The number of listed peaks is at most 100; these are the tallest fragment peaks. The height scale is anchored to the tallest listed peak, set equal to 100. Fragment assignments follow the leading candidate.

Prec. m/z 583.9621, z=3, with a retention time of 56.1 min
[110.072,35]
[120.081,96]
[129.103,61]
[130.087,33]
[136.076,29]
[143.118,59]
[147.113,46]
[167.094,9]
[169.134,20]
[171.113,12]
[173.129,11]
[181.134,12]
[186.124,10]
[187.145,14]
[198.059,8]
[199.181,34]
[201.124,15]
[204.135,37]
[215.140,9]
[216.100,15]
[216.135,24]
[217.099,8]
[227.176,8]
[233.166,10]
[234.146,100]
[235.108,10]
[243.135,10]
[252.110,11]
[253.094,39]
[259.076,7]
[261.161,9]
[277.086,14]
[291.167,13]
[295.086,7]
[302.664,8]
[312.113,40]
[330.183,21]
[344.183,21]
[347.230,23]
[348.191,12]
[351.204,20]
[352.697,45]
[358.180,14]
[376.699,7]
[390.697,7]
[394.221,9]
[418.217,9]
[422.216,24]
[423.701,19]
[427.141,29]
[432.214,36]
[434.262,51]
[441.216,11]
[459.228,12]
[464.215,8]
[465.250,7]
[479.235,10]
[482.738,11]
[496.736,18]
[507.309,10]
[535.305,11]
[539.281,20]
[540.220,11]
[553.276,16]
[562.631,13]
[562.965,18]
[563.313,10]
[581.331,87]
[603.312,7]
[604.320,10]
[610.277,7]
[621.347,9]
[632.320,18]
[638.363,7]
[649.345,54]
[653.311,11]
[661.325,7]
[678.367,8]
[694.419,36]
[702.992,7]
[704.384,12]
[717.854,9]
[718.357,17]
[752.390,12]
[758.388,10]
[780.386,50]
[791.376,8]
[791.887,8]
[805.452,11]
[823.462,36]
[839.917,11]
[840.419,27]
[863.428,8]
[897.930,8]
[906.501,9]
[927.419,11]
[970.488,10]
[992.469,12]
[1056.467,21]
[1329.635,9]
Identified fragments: y1 +K = 147.113, y2 +S = 234.146, y3 +I = 347.230, y4 +S = 434.262, y5 +F = 581.331, y5^2+ = 291.167, y6 +L = 694.419, y7 +E = 823.462, y8 +M[Oxidation] = 970.488, b2 +GL = 171.113, b4 +GH[Carbamidomethyl] = 422.216, b5 +I = 535.305, b6 +N = 649.345, b7 +M = 780.386, b7^2+ = 390.697, b8 +M[Oxidation] = 927.419, b8^2+ = 464.215, b9 +E = 1056.467, y1-H2O = 129.103, y1-NH3 = 130.087, y2-H2O = 216.135, y7-H2O = 805.452, y8-CH4SO = 906.501, b6-NH3 = 632.320, b8-CH4SO = 863.428, b9-CH4SO = 992.469, a2 = 143.118, a4 = 394.221, a5 = 507.309, a6 = 621.347, a7 = 752.390, parent-CH4SO^3+ = 562.631, internal-SI-CO = 173.129, internal-SI = 201.124, internal-EL-CO = 215.140, internal-FS-H2O = 217.099, internal-LF-CO = 233.166, internal-FS = 235.108, internal-EL = 243.135, internal-GH[Carbamidomethyl] = 252.110, internal-M[Oxidation]E-H2O = 259.076, internal-LF = 261.161, internal-M[Oxidation]E = 277.086, internal-LFS-H2O = 330.183, internal-LFS = 348.191, internal-GH[Carbamidomethyl]IN = 479.235, imm(H) = 110.072, imm(F) = 120.081, parent-CH4SO^3+ isotope = 562.965
Sequence: GLGH[Carbamidomethyl]INMM[Oxidation]ELFSISK
Assignment confidence: favoured, 70%
Close rivals: nothing close
Measured neutral mass: 1748.864 Da

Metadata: Organism: Homo sapiens. The proteins were cleaved with trypsin. The peptide ions were fragmented by HCD; the mass spectrometer was Q Exactive.